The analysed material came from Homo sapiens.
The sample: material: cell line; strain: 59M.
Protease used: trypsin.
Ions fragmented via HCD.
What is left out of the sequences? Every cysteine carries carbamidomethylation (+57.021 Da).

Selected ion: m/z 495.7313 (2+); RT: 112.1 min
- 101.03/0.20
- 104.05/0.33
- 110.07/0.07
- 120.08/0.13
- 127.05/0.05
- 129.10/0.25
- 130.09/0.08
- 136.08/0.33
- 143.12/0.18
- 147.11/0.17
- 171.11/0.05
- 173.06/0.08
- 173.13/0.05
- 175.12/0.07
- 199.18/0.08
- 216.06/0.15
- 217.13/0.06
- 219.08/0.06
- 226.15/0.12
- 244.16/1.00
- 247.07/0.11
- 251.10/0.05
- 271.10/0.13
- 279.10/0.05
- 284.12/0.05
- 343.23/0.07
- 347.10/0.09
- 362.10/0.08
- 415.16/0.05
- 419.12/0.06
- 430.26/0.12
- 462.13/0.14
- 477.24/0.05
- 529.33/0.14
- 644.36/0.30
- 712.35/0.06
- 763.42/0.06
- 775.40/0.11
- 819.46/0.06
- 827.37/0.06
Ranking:
1) [Carbamyl]-GDMDVSVPK | 99%
Mods: carbamylation on the N-terminus | Molecular formula: C40H67N11O16S | Calculated monoisotopic mass: 989.4488 Da | Error: -0.8 ppm | Organism: Homo sapiens | Residues whose order the peaks leave open: none
Annotated peaks: 101.03 = b1; 104.05 = immonium M; 129.10 = y1-H2O; 130.09 = y1-NH3; 147.11 = y1; 216.06 = b2; 219.08 = int(DM-CO); 226.15 = y2-H2O; 244.16 = y2; 247.07 = int(DM); 343.23 = y3; 347.10 = b3; 362.10 = int(DMD); 430.26 = y4; 462.13 = b4; 529.33 = y5; 644.36 = y6; 775.40 = y7